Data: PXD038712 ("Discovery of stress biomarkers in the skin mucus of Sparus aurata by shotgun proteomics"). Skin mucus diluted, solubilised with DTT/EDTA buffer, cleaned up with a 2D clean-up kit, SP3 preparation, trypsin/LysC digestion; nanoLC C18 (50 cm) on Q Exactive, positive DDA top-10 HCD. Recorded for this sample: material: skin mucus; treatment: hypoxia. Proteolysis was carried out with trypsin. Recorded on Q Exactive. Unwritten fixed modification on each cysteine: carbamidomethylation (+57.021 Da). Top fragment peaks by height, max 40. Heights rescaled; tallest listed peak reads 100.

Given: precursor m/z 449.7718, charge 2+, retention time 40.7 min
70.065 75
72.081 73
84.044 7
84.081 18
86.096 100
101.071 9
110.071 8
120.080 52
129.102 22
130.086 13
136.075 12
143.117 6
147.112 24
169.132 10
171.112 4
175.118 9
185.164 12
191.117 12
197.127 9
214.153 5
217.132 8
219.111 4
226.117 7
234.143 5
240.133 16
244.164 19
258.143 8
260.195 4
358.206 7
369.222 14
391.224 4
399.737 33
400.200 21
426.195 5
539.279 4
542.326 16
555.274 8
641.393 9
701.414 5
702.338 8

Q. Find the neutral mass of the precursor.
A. Take the m/z, subtract 1.00728, multiply what remains by 2, and you get 897.529 Da.

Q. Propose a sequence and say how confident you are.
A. GSLVAINPK
Confidence: high, 99%

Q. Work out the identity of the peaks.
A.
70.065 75 imm P
72.081 73 imm V
84.044 7 ?
84.081 18 imm K-NH3
86.096 100 imm L/I
101.071 9 ?
110.071 8 ?
120.080 52 ?
129.102 22 y1-H2O
130.086 13 y1-NH3
136.075 12 ?
143.117 6 int. VA-CO
147.112 24 y1
169.132 10 ?
171.112 4 int. VA
175.118 9 ?
185.164 12 ?
191.117 12 ?
197.127 9 ?
214.153 5 ?
217.132 8 ?
219.111 4 ?
226.117 7 ?
234.143 5 ?
240.133 16 b3-H2O
244.164 19 y2
258.143 8 b3
260.195 4 ?
358.206 7 y3
369.222 14 ?
391.224 4 ?
399.737 33 ?
400.200 21 ?
426.195 5 ?
539.279 4 ?
542.326 16 y5
555.274 8 ?
641.393 9 y6
701.414 5 ?
702.338 8 ?